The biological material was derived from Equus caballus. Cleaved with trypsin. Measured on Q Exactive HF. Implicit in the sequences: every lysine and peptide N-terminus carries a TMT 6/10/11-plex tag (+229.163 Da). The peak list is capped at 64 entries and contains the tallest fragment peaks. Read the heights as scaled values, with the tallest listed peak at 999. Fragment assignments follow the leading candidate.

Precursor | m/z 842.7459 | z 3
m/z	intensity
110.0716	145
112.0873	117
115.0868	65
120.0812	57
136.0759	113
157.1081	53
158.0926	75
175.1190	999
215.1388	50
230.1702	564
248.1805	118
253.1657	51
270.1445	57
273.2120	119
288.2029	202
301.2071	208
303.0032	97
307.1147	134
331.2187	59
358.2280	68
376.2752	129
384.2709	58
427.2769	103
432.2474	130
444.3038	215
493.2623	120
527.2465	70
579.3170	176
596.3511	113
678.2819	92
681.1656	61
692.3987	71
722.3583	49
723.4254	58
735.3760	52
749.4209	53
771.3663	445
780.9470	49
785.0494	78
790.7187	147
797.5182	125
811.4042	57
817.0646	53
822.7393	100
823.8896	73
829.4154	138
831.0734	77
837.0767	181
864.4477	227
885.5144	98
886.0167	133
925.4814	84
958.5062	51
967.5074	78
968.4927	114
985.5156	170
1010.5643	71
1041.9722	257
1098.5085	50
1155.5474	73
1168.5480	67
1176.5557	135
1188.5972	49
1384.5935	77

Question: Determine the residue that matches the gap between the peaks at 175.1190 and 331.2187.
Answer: The gap is 156.0997, which matches arginine (R), residue mass 156.1011.

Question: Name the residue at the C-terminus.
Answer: R, that is, arginine.

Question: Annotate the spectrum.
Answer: y1 +R at 175.1190, y2 +R at 331.2187, y3 +I at 444.3038, y9 at 985.5156, y9++ at 493.2623, b1 +A at 301.2071, b2 +M at 432.2474, b3 +F at 579.3170, b4 +L at 692.3987, b5 +G at 749.4209, b6 +D at 864.4477, b11++ at 771.3663, b17++ at 1041.9722, b18++ +I at 1098.5085, b19++ +R at 1176.5557, y1-H2O at 157.1081, y1-NH3 at 158.0926, y3-NH3 at 427.2769, y9-H2O at 967.5074, y9-NH3 at 968.4927, a1 at 273.2120, precursor-NH3+++ at 837.0767, immonium R-NH3 at 112.0873, immonium F at 120.0812, immonium Y at 136.0759, intact tag at 230.1702

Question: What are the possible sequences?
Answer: AMFLGDNYREDGPTGNDIRR - very strong, 99%

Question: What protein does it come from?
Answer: AMP deaminase (AMPD1, A0A9L0TJD4), residues 698 to 717.

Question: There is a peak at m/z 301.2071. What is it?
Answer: Assignment for m/z 301.2071: b1, i.e. the first residue (A), charge 1+.

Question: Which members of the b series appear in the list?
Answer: b1, b2, b3, b4, b5, b6, b11, b17, b18 and b19.